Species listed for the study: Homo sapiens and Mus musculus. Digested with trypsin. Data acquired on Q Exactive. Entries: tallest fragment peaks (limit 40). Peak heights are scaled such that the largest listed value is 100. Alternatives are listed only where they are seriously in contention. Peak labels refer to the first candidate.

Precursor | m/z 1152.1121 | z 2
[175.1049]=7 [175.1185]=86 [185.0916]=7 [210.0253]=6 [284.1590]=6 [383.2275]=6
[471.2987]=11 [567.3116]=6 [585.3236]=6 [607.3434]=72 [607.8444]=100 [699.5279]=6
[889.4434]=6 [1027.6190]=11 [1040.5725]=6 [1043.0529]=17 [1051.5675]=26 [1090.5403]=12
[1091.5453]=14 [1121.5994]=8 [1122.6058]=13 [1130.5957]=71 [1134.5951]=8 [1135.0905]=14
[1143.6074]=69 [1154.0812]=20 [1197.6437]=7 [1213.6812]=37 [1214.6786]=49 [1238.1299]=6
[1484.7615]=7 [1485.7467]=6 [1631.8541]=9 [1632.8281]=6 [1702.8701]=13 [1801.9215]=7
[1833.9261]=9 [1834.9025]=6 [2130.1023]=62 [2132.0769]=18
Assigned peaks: 607.84: y_11²⁺ M+1, 175.12: y_1, 607.34: y_11²⁺, 1143.61: precursor-NH3²⁺, 1214.68: y_11 M+1, 1213.68: y_11, 1091.55: b_11 M+1, 1090.54: b_11, 471.30: y_4, 1027.62: y_9, 175.10: a_2, 185.09: b_2-H2O, 284.16: int(PSV), 585.32: b_6, 567.31: b_6-H2O, 383.23: int(PSVV)
Best candidate: TTPSVVAFTADGERLVGMPAKR
Posterior probability: 60%
Lower-ranked matches: none